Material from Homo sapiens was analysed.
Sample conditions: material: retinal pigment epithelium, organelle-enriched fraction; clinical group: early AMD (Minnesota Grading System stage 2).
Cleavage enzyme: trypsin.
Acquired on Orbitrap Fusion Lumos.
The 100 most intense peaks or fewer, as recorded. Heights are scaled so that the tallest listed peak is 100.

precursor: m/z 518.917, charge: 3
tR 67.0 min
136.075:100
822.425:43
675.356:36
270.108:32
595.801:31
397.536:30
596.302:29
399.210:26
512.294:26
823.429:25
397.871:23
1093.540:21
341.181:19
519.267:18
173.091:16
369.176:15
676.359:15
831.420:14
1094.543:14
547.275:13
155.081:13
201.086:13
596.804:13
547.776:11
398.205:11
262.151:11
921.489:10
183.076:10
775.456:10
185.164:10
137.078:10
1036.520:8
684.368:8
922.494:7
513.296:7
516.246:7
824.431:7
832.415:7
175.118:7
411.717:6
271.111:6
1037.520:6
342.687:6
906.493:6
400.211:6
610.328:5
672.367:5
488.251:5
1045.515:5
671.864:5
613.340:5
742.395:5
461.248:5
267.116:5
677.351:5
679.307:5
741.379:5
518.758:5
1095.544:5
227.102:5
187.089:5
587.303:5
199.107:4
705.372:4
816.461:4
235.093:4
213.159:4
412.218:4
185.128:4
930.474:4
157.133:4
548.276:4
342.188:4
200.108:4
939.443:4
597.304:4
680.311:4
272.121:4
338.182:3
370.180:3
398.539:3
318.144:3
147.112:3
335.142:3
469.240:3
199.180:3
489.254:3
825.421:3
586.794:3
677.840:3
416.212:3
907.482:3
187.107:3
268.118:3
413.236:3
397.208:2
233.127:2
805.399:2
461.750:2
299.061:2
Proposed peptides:
#1 SNYNLTVEVTDGSR - 40%
Labelled peaks:
136.08: imm(Y)
137.08: imm(Y) iso1
175.12: y1
262.15: y2
397.54: y11+++
397.87: y11+++ iso1
398.21: y11+++ iso2
398.54: y11+++ iso3
586.79: y11-H2O++
595.80: y11++
596.30: y11++ iso1
596.80: y11++ iso2
597.30: y11++ iso3